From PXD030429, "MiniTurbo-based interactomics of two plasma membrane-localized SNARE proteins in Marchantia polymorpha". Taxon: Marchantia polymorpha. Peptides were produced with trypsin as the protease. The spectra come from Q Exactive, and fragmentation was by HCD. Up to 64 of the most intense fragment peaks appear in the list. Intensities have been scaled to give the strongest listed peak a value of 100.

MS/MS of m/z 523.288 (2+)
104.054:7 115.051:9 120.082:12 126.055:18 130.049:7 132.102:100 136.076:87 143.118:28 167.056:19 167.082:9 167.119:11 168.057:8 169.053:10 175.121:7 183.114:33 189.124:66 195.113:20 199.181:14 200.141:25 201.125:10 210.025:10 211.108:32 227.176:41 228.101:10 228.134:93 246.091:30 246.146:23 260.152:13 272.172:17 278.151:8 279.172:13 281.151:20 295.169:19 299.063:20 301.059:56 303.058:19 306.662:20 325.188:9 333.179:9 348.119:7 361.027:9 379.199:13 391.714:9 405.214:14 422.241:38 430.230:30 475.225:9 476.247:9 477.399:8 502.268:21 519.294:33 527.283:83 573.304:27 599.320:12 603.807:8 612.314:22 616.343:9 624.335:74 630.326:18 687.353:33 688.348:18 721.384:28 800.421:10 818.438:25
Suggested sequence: LNPPPPPSGGL (confident, 99%)
Modified residues: none
Molecular formula: C48H76N12O14
Calculated mass: 1044.5604 Da
Matched intensity: 53%
Backbone bonds with an ion: 9 of 10
Source protein: Uncharacterized protein (AXG93_2294s1090, A0A176WFB3)
Position in protein: 85-95
Residues whose order the peaks leave open: L1-N2
Fragment annotation: 132.102 y1; 228.134 b2; 527.283 y6; 624.335 y7; 189.124 y2; 422.241 b4; 519.294 b5; 211.108 b2-NH3; 430.230 y5; 721.384 y8; 573.304 PPPPPS internal; 818.438 y9; 200.141 a2; 246.146 y3; 502.268 b5-NH3; 195.113 PP internal; 405.214 b4-NH3; 379.199 PPPS internal; 599.320 b6-NH3; 167.119 PP-CO internal; 115.051 GG internal; 616.343 b6; 325.188 b3; 333.179 y4